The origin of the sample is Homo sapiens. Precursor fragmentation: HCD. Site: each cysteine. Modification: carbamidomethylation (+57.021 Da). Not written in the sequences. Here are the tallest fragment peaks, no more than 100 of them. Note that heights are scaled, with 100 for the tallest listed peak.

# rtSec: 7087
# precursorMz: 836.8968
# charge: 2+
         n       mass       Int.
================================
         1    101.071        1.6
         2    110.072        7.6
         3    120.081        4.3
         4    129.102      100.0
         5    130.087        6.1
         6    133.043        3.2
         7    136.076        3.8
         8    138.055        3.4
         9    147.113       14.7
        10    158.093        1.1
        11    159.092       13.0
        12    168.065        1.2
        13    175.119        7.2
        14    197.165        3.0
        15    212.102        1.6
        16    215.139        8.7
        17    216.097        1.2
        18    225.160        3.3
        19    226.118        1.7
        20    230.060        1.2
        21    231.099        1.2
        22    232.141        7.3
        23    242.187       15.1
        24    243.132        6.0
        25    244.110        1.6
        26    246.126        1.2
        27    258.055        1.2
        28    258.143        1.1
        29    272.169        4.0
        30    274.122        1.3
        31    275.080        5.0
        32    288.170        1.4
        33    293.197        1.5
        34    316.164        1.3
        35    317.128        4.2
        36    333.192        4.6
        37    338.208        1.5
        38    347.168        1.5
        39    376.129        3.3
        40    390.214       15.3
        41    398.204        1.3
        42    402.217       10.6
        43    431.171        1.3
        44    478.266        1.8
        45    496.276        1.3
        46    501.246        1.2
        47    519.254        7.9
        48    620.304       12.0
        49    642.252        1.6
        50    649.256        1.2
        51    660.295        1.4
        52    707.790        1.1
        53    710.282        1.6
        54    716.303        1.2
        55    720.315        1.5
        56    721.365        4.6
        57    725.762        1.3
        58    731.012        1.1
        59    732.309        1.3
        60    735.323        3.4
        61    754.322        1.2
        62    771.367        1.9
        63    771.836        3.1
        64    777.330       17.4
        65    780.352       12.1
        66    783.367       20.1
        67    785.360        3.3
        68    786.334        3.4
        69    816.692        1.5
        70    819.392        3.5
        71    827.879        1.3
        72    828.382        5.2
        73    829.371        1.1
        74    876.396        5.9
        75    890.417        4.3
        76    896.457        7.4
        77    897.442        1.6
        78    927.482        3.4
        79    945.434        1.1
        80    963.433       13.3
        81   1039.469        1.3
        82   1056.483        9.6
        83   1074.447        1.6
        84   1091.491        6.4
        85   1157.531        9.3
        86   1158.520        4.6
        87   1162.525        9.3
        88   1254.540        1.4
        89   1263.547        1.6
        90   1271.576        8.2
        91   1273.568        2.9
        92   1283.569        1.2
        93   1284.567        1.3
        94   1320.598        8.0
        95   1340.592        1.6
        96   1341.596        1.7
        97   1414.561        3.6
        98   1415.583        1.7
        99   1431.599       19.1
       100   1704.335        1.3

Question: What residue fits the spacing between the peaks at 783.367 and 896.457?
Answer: A gap of 113.090 fits leucine or isoleucine (L/I), residue mass 113.084.

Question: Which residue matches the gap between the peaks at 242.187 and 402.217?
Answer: Observed difference: 160.030. Matching residue: cysteine (C) with carbamidomethylation. Residue mass: 160.031.

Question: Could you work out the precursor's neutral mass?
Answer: 1671.779 Da. Working: subtract the proton mass 1.00728 from the m/z, then multiply by 2.

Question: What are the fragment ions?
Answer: 147.113 y_1 +K | 333.192 y_2 +W | 390.214 y_3 +G | 519.254 y_4 +E | 620.304 y_5 +T | 783.367 y_6 +Y | 896.457 y_7 +I | 1056.483 y_8 +C | 1157.531 y_9 +T | 1271.576 y_10 +N | 1431.599 y_11 +C | 716.303 y_11++ | 780.352 y_12++ +K | 242.187 b_2 +LK | 402.217 b_3 +C | 890.417 b_7 | 1283.569 b_10 +YTE | 1340.592 b_11 +G | 129.102 y_1-H2O | 130.087 y_1-NH3 | 316.164 y_2-NH3 | 501.246 y_4-H2O | 1254.540 y_10-NH3 | 707.790 y_11-NH3++ | 771.836 y_12-NH3++ | 225.160 b_2-NH3 | 828.382 parent-NH3++ | 216.097 internal NT | 231.099 internal TE | 244.110 internal GW | 246.126 internal CI-CO | 274.122 internal CI | 275.080 internal CN | 376.129 internal CNT | 133.043 immonium C(cam) | 136.076 immonium Y | 159.092 immonium W | 1284.567 b_10 iso1 | 1341.596 b_11 iso1

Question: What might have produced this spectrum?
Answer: LKCNTCIYTEGWK [secure, 99%]

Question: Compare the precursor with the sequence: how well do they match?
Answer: The calculated m/z is 836.8947, so the error is +2.5 ppm.

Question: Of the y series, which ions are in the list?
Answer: y1, y2, y3, y4, y5, y6, y7, y8, y9, y10, y11 and y12.

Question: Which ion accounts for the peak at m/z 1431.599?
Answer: m/z 1431.599 is identified as y_11, representing the last 11 residues (CNTCIYTEGWK), charge 1+.

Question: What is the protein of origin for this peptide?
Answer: Prostate and testis expressed protein 4 (PATE4, P0C8F1), residues 23 to 35.